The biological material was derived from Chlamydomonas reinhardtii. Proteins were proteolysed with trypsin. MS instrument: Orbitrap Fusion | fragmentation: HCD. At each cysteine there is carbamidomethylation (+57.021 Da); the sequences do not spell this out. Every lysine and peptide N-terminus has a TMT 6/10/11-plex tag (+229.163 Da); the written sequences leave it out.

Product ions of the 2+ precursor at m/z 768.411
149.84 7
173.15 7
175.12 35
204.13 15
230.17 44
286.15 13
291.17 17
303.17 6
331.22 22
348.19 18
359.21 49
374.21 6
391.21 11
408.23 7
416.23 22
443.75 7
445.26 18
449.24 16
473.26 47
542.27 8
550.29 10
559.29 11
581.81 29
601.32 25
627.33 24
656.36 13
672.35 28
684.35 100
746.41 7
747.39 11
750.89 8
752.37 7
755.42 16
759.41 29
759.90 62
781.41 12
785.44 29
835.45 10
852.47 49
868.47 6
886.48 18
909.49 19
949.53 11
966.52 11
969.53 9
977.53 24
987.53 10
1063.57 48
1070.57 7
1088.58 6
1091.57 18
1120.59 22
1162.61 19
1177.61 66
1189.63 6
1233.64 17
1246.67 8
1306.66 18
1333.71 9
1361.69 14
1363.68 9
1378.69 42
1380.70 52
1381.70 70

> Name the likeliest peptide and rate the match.
#1 EGGPGGPPVNAAQR - 99%

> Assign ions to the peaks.
684.35 (b(6)+) | 1177.61 (y(13)+) | 759.90 (p-NH3++) | 359.21 (b(1)+) | 852.47 (y(8)+) | 1063.57 (y(11)+) | 473.26 (b(3)+) | 230.17 (intact tag) | 175.12 (y(1)+) | 759.41 (p-H2O++) | 977.53 (b(9)+) | 627.33 (b(5)+) | 1120.59 (y(12)+) | 416.23 (b(2)+) | 331.22 (a(1)+) | 909.49 (y(9)+) | 1162.61 (b(11)+) | 1091.57 (b(10)+) | 445.26 (y(4)+) | 1233.64 (b(12)+) | 755.42 (y(7)+) | 1361.69 (b(13)+) | 656.36 (a(6)+) | 286.15 (y(2)-NH3+) | 781.41 (b(7)+) | 966.52 (y(10)+) | 949.53 (a(9)+) | 559.29 (y(5)+) | 835.45 (y(8)-NH3+) | 1333.71 (a(13)+) | 542.27 (y(5)-NH3+) | 408.23 (internal PPVN) | 374.21 (y(3)+)

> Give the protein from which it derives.
Pherophorin domain-containing protein (CHLRE_01g047265v5, A0A2K3E7T6), residues 460 to 473.

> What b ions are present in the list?
b1, b2, b3, b5, b6, b7, b9, b10, b11, b12 and b13.

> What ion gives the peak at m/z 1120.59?
Identity of m/z 1120.59: y(12)+ - the last 12 residues (GPGGPPVNAAQR), charge 1+.